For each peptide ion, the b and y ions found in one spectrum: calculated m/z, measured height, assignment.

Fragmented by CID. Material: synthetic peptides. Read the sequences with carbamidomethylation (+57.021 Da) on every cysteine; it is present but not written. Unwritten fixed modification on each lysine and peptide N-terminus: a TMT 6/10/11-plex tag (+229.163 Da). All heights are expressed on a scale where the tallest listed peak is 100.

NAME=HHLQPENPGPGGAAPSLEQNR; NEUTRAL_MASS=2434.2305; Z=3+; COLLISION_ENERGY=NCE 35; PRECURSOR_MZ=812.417
# mz|abundance|label
675.84|100.0|y14++
797.38|60.0|y16++
745.43|55.0|b4
843.43|53.0|y7
845.91|47.0|y17++
1085.57|40.0|b7
761.39|34.0|b13++
543.29|26.0|b7++
620.33|23.0|b9++
746.38|21.0|y6
1196.60|21.0|y12
732.86|20.0|y15++
914.47|17.0|y8
598.80|13.0|y12++
1350.68|11.0|y14
697.36|10.0|b11++
617.37|9.0|b3
725.87|9.0|b12++
1042.53|9.0|y10
971.53|7.0|b6
985.51|7.0|y9
1131.07|7.0|b20++
1239.64|7.0|b9
1253.62|7.0|y13
373.69|6.0|y6++
546.26|6.0|y4
591.81|6.0|b8++
1010.02|6.0|b18++
273.64|5.0|y4++
504.29|5.0|b2
668.85|5.0|b10++
1099.55|5.0|y11
486.27|4.0|b6++
1464.72|4.0|y15
367.23|3.0|b1
417.22|3.0|y3
627.32|3.0|y13++
659.35|3.0|y5
966.48|3.0|y19++
1074.05|3.0|b19++
422.22|2.0|y7++
457.74|2.0|y8++
521.77|2.0|y10++
842.48|2.0|b5
909.94|2.0|y18++
252.65|1.0|b2++
1035.01|1.0|y20++
1450.74|1.0|b12
1690.81|1.0|y17
END

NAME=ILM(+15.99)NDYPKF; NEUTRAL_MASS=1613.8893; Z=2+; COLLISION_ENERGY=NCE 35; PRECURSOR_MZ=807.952
# mz|abundance|label
783.46|100.0|y4
832.44|50.0|b5
620.40|31.2|y3
725.41|25.0|b8++
343.25|18.8|b1
456.34|12.5|b2
995.51|12.5|b6
1012.53|12.5|y6
1272.65|12.5|y8
END

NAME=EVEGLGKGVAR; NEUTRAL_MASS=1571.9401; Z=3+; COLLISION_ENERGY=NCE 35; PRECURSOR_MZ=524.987
# mz|abundance|label
699.92|100.0|b10++
493.82|97.0|y8++
664.40|68.0|b9++
607.87|48.0|y10++
587.32|46.0|b3
614.87|38.0|b8++
586.36|24.0|b7++
644.35|23.0|b4
359.21|16.0|b1
558.34|13.0|y9++
175.12|12.0|y1
458.28|12.0|b2
408.77|7.0|y6++
757.43|7.0|b5
402.25|6.0|y4
465.31|5.0|y7++
814.45|3.0|b6
246.16|2.0|y2
380.26|2.0|y5++
759.50|2.0|y5
816.53|2.0|y6
986.63|1.0|y8
END

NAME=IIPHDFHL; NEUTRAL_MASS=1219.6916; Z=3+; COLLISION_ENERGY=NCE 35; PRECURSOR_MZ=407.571
# mz|abundance|label
531.26|100.0|y4
456.34|71.4|b2
545.31|67.3|b7++
476.78|27.5|b6++
383.19|23.5|y6++
345.73|19.4|b4++
668.32|13.3|y5
343.25|12.2|b1
553.39|12.2|b3
416.23|9.2|y3
952.55|8.2|b6
132.10|6.1|y1
269.16|6.1|y2
805.48|5.1|b5
765.37|4.1|y6
334.66|2.0|y5++
690.45|2.0|b4
END

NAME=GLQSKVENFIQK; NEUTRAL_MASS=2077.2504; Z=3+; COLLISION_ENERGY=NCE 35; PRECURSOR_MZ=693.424
# mz|abundance|label
731.43|100.0|b9++
657.89|87.5|b8++
787.97|67.5|b10++
600.87|65.0|b7++
852.00|50.0|b11++
504.33|47.5|y2
878.53|42.5|y5
617.42|37.5|y3
486.82|35.0|b5++
536.35|35.0|b6++
376.28|27.5|y1
764.49|25.0|y4
775.97|22.5|y9++
528.33|20.0|b3
840.00|20.0|y10++
1007.57|20.0|y6
896.54|17.5|y11++
732.45|15.0|y8++
400.28|12.5|b2
1106.64|10.0|y7
287.19|7.5|b1
615.37|5.0|b4
1574.93|5.0|b10
972.62|2.5|b5
1071.69|2.5|b6
1200.74|2.5|b7
END

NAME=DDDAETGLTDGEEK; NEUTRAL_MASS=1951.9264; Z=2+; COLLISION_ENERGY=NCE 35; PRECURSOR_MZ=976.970
# mz|abundance|label
691.38|100.0|y4
1262.56|72.0|b10
575.25|59.0|b3
1378.69|40.0|y11
775.33|25.0|b5
1178.61|22.0|y9
460.22|21.0|b2
907.46|18.0|y6
1046.48|15.0|b8
1077.56|15.0|y8
505.32|13.0|y2
376.28|11.0|y1
933.40|11.0|b7
1493.72|11.0|y12
876.38|10.0|b6
646.29|9.0|b4
806.41|9.0|y5
1448.62|7.0|b12
345.20|6.0|b1
1577.67|6.0|b13
1608.74|6.0|y13
1020.54|5.0|y7
1307.65|5.0|y10
747.36|4.0|y12++
1147.53|4.0|b9
634.36|2.0|y3
1319.58|2.0|b11
END